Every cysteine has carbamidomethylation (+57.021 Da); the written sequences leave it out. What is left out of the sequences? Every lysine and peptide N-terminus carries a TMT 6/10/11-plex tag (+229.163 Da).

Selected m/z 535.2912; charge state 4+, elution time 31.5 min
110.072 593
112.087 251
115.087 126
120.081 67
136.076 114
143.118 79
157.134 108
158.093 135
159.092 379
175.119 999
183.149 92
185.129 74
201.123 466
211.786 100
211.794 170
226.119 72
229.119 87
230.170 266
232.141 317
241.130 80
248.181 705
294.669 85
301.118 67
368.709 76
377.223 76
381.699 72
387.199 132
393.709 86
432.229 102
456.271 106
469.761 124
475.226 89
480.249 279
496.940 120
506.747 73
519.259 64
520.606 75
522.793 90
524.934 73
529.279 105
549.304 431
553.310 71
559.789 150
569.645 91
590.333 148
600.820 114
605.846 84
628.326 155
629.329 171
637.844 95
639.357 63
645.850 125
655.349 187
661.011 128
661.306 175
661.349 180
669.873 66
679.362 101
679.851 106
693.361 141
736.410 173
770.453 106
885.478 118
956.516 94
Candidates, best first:
* SDRGWQIQGQPLRPDR, 0.99
Formula: C89[13C]4H149N30[15N]O27
Calculated monoisotopic mass: 2137.1344 Da
Intensity explained: 41%
Stretches of unproven order: S1-D2, G4-Q6, I7-Q8, P11-R13, P14-D15
Peak assignments:
110.072 593 ?
112.087 251 imm R-17
115.087 126 ?
120.081 67 ?
136.076 114 ?
143.118 79 ?
157.134 108 ?
158.093 135 y1-17
159.092 379 imm W
175.119 999 y1
183.149 92 ?
185.129 74 ?
201.123 466 ?
211.786 100 ?
211.794 170 ?
226.119 72 ?
229.119 87 ?
230.170 266 tag ion
232.141 317 ?
241.130 80 ?
248.181 705 ?
294.669 85 b3^2
301.118 67 ?
368.709 76 y6-17^2
377.223 76 y6^2
381.699 72 ?
387.199 132 y3
393.709 86 ?
432.229 102 b2
456.271 106 ?
469.761 124 y8^2
475.226 89 ?
480.249 279 b6^2
496.940 120 ?
506.747 73 ?
519.259 64 ?
520.606 75 ?
522.793 90 ?
524.934 73 ?
529.279 105 ?
549.304 431 ?
553.310 71 ?
559.789 150 ?
569.645 91 y14^3
590.333 148 y10^2
600.820 114 b8^2
605.846 84 ?
628.326 155 b4-17
629.329 171 b9^2
637.844 95 ?
639.357 63 y5-17
645.850 125 y11-17^2
655.349 187 b15^3
661.011 128 ?
661.306 175 ?
661.349 180 ?
669.873 66 ?
679.362 101 ?
679.851 106 ?
693.361 141 b10^2
736.410 173 y6-17
770.453 106 ?
885.478 118 ?
956.516 94 ?

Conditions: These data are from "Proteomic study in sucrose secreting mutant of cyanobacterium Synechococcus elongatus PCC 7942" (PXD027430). Organism(s): Synechococcus elongatus PCC 7942 = FACHB-805. The sample: strain: PCC 7942. The proteins were cleaved with trypsin. Measured on Q Exactive HF.